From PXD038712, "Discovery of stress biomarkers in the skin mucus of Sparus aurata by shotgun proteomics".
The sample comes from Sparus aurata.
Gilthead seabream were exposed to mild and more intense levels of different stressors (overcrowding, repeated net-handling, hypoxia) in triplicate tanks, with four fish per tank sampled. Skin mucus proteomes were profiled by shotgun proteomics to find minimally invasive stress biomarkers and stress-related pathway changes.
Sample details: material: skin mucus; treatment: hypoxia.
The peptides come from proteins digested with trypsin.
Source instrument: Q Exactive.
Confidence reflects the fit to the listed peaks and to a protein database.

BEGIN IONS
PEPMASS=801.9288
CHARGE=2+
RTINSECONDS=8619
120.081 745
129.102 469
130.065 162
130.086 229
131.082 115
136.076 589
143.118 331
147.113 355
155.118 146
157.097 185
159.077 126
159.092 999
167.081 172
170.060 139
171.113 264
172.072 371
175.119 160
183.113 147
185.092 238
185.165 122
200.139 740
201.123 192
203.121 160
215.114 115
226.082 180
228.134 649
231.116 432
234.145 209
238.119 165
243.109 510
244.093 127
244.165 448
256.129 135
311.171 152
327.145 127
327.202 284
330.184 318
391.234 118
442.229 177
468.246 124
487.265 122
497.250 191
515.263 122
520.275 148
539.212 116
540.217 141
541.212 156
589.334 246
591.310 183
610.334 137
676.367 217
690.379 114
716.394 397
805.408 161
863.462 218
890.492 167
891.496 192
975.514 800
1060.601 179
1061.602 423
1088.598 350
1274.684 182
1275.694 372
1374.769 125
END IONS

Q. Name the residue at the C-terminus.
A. K = lysine.

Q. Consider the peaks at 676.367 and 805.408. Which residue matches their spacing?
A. The gap amounts to 129.041; the matching residue is glutamate (E) at residue mass 129.043.

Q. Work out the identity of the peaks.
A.
ion	m/z
y1	147.113
y2	244.165
y3	391.234
y5	589.334
y6	676.367
y7	805.408
y9	975.514
y10	1088.598
y11	1274.684
b2	171.113
b3	228.134
b5	515.263
y1-H2O	129.102
y1-NH3	130.086
b4-H2O	311.171
b5-H2O	497.250
b6-H2O	610.334
a2	143.118
a3	200.139
a5	487.265
internal GT-CO	131.082
internal SP-CO	157.097
internal GT	159.077
internal SP-H2O	167.081
internal SP	185.092
immonium F	120.081
immonium W	159.092

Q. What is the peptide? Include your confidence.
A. GLGTWLGLESPTFPK
Probability: 99%